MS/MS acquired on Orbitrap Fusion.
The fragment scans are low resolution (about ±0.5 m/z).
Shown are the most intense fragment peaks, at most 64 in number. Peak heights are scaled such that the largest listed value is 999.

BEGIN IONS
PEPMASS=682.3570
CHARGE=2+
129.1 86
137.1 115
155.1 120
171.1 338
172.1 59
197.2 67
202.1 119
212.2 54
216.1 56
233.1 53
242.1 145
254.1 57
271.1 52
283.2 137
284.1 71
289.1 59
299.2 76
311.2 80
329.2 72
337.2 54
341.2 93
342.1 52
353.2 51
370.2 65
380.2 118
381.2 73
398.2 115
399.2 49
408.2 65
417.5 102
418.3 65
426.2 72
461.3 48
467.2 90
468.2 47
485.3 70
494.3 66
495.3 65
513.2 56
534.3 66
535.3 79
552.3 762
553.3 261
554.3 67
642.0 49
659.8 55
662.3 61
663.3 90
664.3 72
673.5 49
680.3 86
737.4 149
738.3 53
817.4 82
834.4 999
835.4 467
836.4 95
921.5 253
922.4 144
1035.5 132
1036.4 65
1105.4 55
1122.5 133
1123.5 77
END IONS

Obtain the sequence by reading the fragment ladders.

The uncharged mass of the precursor at m/z 682.3570 (2+) is 1362.699 Da.

y fragments, read from the C-terminus, starting with one water and one proton (19.018):
y(n) 155.1: +136.1 = a stretch that the mass alone does not identify
y(n) 254.1: +99.0 = V
y(n) 341.2: +87.1 = S
y(n) 552.3: +211.1 = a gap that may be N + P (this step gives no order)
y(n) 680.3: +128.0 = K/Q
y(n) 737.4: +57.1 = G
y(n) 834.4: +97.0 = P
y(n) 921.5: +87.1 = S
y(n) 1035.5: +114.0 = N
y(n) 1122.5: +87.0 = S
Difference between MH+ and the last y ion: 241.2 = a gap that may be K/Q + L/I (this step gives no order)

For the b series, read from the N-terminus and start from a proton (1.007):
b2 171.1: +170.1 = a gap that may be A + V, or G + L/I (this step gives no order)
b3 242.1: +71.0 = A
b4 329.2: +87.1 = S

The steps fix {170.1}ASNSPG(K/Q){211.1}SV{136.1}, where a mass stands for residues that they leave open.

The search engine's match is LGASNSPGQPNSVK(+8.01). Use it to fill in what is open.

LG accounts for the 170.1 gap (calc. 170.106).
PN accounts for the 211.1 gap (calc. 211.096).
K(+8.01) accounts for the 136.1 gap (calc. 136.109).
The whole peptide comes to 1362.698 Da, against 1362.699 measured.

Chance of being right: 99%
Fragment matches: y1-H2O = 137.1; y1 = 155.1; b2 = 171.1; b3 = 242.1; y2 = 254.1; b4-H2O = 311.2; b4 = 329.2; y3 = 341.2; b5-NH3 = 426.2; y9++ = 461.3; b6-NH3 = 513.2; y5-H2O = 534.3; y5-NH3 = 535.3; y5 = 552.3; y5 M+1 = 553.3; y6-H2O = 662.3; y6-NH3 = 663.3; prec-H2O++ = 673.5; y6 = 680.3; y7 = 737.4; y7 M+1 = 738.3; y8-NH3 = 817.4; y8 = 834.4; y8 M+1 = 835.4; y9 = 921.5; y9 M+1 = 922.4; y10 = 1035.5; y10 M+1 = 1036.4; y11-NH3 = 1105.4; y11 = 1122.5; y11 M+1 = 1123.5